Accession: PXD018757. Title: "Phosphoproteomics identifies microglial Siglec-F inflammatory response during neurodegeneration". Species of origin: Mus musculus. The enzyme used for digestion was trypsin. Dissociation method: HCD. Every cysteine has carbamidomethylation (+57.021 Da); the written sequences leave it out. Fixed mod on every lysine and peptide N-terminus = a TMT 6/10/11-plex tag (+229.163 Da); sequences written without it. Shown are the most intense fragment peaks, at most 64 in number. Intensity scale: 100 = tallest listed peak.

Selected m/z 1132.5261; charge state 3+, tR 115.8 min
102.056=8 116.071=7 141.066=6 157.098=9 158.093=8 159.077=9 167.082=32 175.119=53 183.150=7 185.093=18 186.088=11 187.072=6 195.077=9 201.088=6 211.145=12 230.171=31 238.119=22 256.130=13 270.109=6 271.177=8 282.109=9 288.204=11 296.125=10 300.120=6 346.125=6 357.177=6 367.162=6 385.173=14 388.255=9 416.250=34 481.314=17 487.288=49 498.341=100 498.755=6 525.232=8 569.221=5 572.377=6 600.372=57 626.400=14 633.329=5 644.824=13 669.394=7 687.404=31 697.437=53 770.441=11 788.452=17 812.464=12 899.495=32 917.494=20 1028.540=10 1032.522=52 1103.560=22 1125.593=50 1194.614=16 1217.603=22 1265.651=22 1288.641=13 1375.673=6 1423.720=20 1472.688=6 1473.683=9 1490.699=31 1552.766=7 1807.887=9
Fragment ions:
- imm E, 102.06
- internal-AS-H2O, 141.07
- internal-PS-CO, 157.10
- y1-NH3, 158.09
- internal-AS, 159.08
- internal-PS-H2O, 167.08
- y1, 175.12
- internal-PL-CO, 183.15
- internal-PS, 185.09
- internal-AN, 186.09
- internal-DA, 187.07
- internal-AE, 201.09
- internal-PL, 211.15
- cleaved tag, 230.17
- internal-PSA-H2O, 238.12
- internal-PSA, 256.13
- y2-NH3, 271.18
- internal-SDP-H2O, 282.11
- y2, 288.20
- internal-SDP, 300.12
- internal-TED, 346.13
- internal-PSAE, 385.17
- a1, 388.26
- b1, 416.25
- y4-NH3, 481.31
- b2, 487.29
- y4, 498.34
- a3, 572.38
- b3, 600.37
- y5, 626.40
- y12-H3PO4 2+, 633.33
- b4-H2O, 669.39
- b4, 687.40
- y6, 697.44
- b5-H2O, 770.44
- b5, 788.45
- y7, 812.46
- y8, 899.50
- b6, 917.49
- y9, 1028.54
- b7, 1032.52
- b8, 1103.56
- y10, 1125.59
- y11-H3PO4, 1194.61
- b9, 1217.60
- y12-H3PO4, 1265.65
- b10, 1288.64
- b11, 1375.67
- y14-H3PO4, 1423.72
- b12-H2O, 1472.69
- b12-NH3, 1473.68
- b12, 1490.70
- y15-H3PO4, 1552.77
- y18-H3PO4, 1807.89
Ranking:
1. WALSTEDANASDPSAEGTAS[+79.9663]PESDAQPLIR (99%)
Share of listed intensity explained: 93%
Backbone bonds with an ion: 21 of 29
Neutral mass: 3394.556 Da